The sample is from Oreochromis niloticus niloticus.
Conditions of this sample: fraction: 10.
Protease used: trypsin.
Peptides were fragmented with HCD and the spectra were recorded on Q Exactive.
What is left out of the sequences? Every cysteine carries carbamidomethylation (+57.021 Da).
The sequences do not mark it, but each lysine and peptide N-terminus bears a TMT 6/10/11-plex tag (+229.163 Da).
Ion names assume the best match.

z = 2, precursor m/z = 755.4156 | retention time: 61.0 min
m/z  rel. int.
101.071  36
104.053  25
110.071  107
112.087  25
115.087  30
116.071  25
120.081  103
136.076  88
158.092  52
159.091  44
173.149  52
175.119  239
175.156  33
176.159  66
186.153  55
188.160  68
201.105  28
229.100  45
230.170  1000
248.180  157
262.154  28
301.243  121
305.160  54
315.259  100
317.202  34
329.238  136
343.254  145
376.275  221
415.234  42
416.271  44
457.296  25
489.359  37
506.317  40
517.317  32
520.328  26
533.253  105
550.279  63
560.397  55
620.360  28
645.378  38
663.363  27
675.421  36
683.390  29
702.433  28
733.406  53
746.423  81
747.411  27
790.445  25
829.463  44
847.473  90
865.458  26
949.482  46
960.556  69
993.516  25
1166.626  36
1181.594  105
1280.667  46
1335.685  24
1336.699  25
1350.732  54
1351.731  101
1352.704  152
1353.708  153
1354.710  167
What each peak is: immonium Q 101.071 | immonium M 104.053 | immonium R-NH3 112.087 | immonium F 120.081 | y1-NH3 158.092 | y1 175.119 | whole tag 230.170 | a1 301.243 | y2-NH3 305.160 | b1 329.238 | b2 416.271 | b3 517.317 | y4-NH3 533.253 | y4 550.279 | b4 645.378 | y5 663.363 | b5 746.423 | b6-H2O 829.463 | b6 847.473 | y7 865.458 | b7 960.556 | y8 993.516 | y10 1181.594
Peptide: VSTQTTLPMFR, 0.99
Formula: C64[13C]4H113N16[15N]O19S
Theoretical neutral mass: 1508.8224 Da
Precursor error: -3.8 ppm
Explained intensity: 50%
Backbone bonds with an ion: 8 of 10
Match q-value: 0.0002
Taxon: Oreochromis niloticus
Measured neutral mass: 1508.817 Da
Another precursor seems to contribute: LYNVDDALK (2+), giving y1 376.275 | y2 489.359 | b2 506.317 | y3 560.397 | b3 620.360 | y4 675.421 | y5 790.445 | b6 949.482 | y8 1166.626